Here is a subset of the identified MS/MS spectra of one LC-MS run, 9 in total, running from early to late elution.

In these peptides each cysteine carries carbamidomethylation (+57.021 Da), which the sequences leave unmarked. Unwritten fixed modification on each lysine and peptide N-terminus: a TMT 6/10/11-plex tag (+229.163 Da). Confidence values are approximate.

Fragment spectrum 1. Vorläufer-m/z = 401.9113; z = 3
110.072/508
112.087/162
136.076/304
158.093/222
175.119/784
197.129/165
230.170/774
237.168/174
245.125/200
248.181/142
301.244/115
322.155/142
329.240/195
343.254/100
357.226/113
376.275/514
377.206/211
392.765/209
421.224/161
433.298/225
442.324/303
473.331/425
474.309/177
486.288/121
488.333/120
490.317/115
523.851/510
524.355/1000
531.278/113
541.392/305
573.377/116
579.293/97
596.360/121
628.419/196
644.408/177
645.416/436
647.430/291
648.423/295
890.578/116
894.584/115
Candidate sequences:
1. M(ox)PGVTPK (prob. 0.90)
Ions assigned:
ion	m/z
intact tag	230.17
y2²⁺	237.17
y5-NH3²⁺	357.23
y1	376.28
b1	377.21
y2	473.33
b3	531.28

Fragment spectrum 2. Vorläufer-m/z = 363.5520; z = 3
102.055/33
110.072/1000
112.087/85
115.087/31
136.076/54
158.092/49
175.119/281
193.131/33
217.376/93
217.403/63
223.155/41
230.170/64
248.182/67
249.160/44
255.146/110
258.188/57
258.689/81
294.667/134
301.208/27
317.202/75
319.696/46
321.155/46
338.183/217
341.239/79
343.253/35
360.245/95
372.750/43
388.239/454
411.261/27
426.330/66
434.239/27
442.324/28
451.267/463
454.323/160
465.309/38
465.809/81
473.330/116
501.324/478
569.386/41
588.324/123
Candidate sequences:
1. SALHLYR (prob. 0.99)
Ions assigned:
ion	m/z
Imm-H	110.07
Imm-R-NH3	112.09
Imm-Y	136.08
y1-NH3	158.09
y1	175.12
intact tag	230.17
y4²⁺	294.67
b1	317.20
b4²⁺	319.70
y2-NH3	321.16
y2	338.18
a2	360.25
b2	388.24
y3-NH3	434.24
y3	451.27
a3	473.33
b3	501.32
y4	588.32

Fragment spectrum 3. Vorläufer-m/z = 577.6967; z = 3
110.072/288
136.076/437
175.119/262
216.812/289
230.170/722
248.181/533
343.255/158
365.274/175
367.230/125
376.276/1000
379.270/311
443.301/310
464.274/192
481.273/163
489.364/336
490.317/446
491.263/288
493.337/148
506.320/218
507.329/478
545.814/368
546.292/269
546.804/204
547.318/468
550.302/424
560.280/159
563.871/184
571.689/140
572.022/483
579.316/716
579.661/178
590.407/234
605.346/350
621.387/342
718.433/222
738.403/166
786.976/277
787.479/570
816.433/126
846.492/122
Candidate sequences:
1. KAVQQLDNK (prob. 0.99)
Ions assigned:
ion	m/z
intact tag	230.17
y1	376.28
b3²⁺	379.27
b4²⁺	443.30
y2	490.32
b5²⁺	507.33
b6²⁺	563.87
prec-H2O³⁺	571.69
prec-NH3³⁺	572.02
y3	605.35
b7²⁺	621.39
y4	718.43
y5	846.49

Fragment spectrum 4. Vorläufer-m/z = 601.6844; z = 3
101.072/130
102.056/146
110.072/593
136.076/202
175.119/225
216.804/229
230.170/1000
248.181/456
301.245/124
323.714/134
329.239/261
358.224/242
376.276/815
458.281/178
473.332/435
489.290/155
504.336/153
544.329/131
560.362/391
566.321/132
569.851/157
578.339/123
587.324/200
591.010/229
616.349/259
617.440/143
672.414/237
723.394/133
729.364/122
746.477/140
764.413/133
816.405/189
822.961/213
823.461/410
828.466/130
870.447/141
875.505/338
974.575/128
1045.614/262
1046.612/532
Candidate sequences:
1. SLIEVQEENRK (prob. 0.90)
Ions assigned:
ion	m/z
Imm-Q	101.07
Imm-E	102.06
intact tag	230.17
y3²⁺	323.71
y1	376.28
y7²⁺	566.32
b4	672.41

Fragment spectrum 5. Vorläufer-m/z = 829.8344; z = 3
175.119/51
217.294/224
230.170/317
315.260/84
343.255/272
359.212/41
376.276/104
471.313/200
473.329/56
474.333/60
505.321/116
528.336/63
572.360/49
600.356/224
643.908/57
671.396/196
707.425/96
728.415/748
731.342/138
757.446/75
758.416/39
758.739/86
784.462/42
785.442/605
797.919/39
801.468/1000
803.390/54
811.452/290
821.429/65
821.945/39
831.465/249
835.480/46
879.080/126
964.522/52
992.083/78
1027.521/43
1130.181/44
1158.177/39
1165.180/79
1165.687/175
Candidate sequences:
1. EEQDIKPVIKDEK (prob. 0.90)
Ions assigned:
ion	m/z
intact tag	230.17
b1	359.21
y1	376.28
y2	505.32
y7²⁺	643.91
b4	731.34
y9²⁺	879.08
b11²⁺	992.08

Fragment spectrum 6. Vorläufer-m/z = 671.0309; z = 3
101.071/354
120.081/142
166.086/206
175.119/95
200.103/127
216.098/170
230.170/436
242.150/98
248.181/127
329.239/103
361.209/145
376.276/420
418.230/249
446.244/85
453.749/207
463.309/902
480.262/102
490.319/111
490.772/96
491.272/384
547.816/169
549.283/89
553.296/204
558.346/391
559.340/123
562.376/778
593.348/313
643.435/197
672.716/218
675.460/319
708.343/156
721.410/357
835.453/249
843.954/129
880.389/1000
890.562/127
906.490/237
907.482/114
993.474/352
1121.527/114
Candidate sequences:
1. SEFDGDLQSQLVSK (prob. 0.99)
Ions assigned:
ion	m/z
Imm-Q	101.07
Imm-F	120.08
QS internal	216.10
intact tag	230.17
LQ internal	242.15
y1	376.28
b2	446.24
y2	463.31
y3	562.38
y4	675.46
b4	708.34
b6	880.39
b7	993.47
b8	1121.53

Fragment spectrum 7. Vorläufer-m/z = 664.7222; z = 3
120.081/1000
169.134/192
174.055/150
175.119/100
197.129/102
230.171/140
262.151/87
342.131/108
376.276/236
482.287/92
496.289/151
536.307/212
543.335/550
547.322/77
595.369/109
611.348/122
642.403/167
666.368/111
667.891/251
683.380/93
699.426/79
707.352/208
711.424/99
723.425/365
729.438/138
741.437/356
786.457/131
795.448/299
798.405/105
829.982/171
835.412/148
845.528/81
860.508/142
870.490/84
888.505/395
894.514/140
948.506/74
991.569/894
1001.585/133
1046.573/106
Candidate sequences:
1. ALEPTFLPVAELHGLR (prob. 0.99)
Ions assigned:
ion	m/z
Imm-F	120.08
PV-CO internal	169.13
y1	175.12
PV internal	197.13
intact tag	230.17
y4	482.29
y9²⁺	496.29
b3	543.34
y5	595.37
b5-H2O	723.43
b5	741.44
y7	795.45
a6	860.51
b6-H2O	870.49
b6	888.51
y8	894.51
y9	991.57
b7	1001.59

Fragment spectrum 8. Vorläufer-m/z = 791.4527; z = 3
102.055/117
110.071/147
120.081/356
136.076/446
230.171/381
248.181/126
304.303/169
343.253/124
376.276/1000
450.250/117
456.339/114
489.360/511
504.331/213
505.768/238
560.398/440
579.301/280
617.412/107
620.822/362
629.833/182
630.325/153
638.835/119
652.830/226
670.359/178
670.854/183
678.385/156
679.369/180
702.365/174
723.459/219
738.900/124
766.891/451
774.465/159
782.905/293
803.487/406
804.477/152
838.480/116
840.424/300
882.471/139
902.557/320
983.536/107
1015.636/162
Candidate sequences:
1. LLCEHQFTVIVGELQK (prob. 0.99)
Ions assigned:
ion	m/z
Imm-E	102.06
Imm-H	110.07
Imm-F	120.08
intact tag	230.17
b1	343.25
y1	376.28
b2	456.34
y2	504.33
b6²⁺	505.77
b7²⁺	579.30
y3	617.41
b8-H2O²⁺	620.82
b8²⁺	629.83
b9-H2O²⁺	670.36
b9-NH3²⁺	670.85
b9²⁺	679.37
y5	803.49
b5	882.47
y6	902.56
y7	1015.64

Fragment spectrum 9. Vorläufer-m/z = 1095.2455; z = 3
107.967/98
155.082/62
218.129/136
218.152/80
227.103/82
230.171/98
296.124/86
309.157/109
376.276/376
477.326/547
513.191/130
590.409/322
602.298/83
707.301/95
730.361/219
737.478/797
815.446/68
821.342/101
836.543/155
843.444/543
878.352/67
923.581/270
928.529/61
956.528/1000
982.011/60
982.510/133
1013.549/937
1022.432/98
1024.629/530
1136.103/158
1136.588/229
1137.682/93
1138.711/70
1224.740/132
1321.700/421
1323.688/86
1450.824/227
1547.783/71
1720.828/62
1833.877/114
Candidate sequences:
1. GEGEQLLGPPNPEGDNPESITSVFITK (prob. 0.99)
Ions assigned:
ion	m/z
GP internal	155.08
PE internal	227.10
intact tag	230.17
PPN internal	309.16
y1	376.28
y2	477.33
y3	590.41
b4	602.30
b5	730.36
y4	737.48
a6	815.45
y5	836.54
b6	843.44
y6	923.58
a7	928.53
b7	956.53
y16²⁺	982.01
y16²⁺ M+1	982.51
b8	1013.55
y7	1024.63
y19²⁺	1136.10
y9	1224.74
b11	1321.70
y11	1450.82
b13	1547.78
b16	1833.88

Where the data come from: The biological source of the sample is Rattus norvegicus. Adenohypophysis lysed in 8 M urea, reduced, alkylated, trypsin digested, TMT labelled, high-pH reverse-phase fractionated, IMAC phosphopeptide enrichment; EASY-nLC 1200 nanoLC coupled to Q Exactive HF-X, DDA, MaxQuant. The sample: material: adenohypophysis; multiplexed conditions: negative control and GnRH (gonadorelin) treated. Digested with trypsin. How were the ions fragmented? By HCD.